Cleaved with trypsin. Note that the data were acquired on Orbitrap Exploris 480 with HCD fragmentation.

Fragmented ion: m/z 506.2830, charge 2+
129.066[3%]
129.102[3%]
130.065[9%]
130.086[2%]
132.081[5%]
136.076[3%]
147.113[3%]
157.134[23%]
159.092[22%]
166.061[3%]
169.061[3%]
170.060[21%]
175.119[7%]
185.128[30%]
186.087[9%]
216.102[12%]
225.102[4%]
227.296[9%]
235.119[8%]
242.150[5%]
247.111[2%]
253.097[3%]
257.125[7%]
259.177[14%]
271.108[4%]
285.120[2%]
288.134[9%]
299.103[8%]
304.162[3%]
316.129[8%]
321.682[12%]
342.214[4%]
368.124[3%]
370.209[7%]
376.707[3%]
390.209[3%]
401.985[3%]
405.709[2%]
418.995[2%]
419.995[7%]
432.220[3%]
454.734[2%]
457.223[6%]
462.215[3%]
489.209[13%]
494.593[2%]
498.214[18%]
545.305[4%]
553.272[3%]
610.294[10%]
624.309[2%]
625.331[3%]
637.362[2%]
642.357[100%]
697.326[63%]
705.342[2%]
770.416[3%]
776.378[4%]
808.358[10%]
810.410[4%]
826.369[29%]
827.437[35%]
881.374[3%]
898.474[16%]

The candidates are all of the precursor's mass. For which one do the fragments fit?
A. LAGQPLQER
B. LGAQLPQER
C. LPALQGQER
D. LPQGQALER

A - LAGQPLQER. Ion matches (b and y): 12 for A, 9 for B, 4 for C and 3 for D.

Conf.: very high
Peaks accounted for: 175.119 -> y1; 304.162 -> y2; 432.220 -> y3; 545.305 -> y4; 642.357 -> y5; 321.682 -> y5²⁺; 770.416 -> y6; 827.437 -> y7; 898.474 -> y8; 185.128 -> b2; 242.150 -> b3; 370.209 -> b4; 625.331 -> y5-NH3; 376.707 -> y6-H2O²⁺; 810.410 -> y7-NH3; 405.709 -> y7-NH3²⁺; 157.134 -> a2; 342.214 -> a4; 129.066 -> internal AG; 186.087 -> internal GQ; 257.125 -> internal AGQ